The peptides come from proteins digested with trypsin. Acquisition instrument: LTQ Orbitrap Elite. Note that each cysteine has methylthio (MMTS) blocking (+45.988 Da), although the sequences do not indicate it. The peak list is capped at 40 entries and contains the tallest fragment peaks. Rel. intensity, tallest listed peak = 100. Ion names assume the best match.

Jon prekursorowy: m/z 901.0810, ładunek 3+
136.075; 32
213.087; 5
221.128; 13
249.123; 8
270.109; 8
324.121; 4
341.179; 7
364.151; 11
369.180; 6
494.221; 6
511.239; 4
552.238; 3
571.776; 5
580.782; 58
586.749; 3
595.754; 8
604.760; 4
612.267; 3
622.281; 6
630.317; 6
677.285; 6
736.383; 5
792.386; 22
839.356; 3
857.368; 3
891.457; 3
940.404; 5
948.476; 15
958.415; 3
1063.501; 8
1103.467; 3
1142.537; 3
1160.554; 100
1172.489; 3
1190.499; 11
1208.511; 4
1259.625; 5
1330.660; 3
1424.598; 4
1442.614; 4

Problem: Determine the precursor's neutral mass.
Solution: In daltons, 2700.221, from (m/z − 1.00728) × 3.

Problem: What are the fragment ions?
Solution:
  494.221 y4
  622.281 y5 +Q
  792.386 y7 +GL
  891.457 y8 +V
  948.476 y9 +G
  1063.501 y10 +D
  1160.554 y11 +P
  580.782 y11++
  1259.625 y12 +V
  630.317 y12++
  1330.660 y13 +A
  249.123 b2 +TF
  364.151 b3 +D
  612.267 b5 +FT
  857.368 b8 +SGT
  958.415 b9 +T
  1208.511 b11 +YS
  1442.614 b13 +YA
  1142.537 y11-H2O
  571.776 y11-H2O++
  839.356 b8-H2O
  940.404 b9-H2O
  1103.467 b10-H2O
  1190.499 b11-H2O
  1424.598 b13-H2O
  221.128 a2
  213.087 PD internal
  270.109 PDG internal
  369.180 VPDG internal
  136.075 immonium Y

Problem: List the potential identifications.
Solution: {"TFDFTSGTTYSYAVPDGVGLQGICR": "99%"}

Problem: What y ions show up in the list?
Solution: y4, y5, y7, y8, y9, y10, y11, y12 and y13.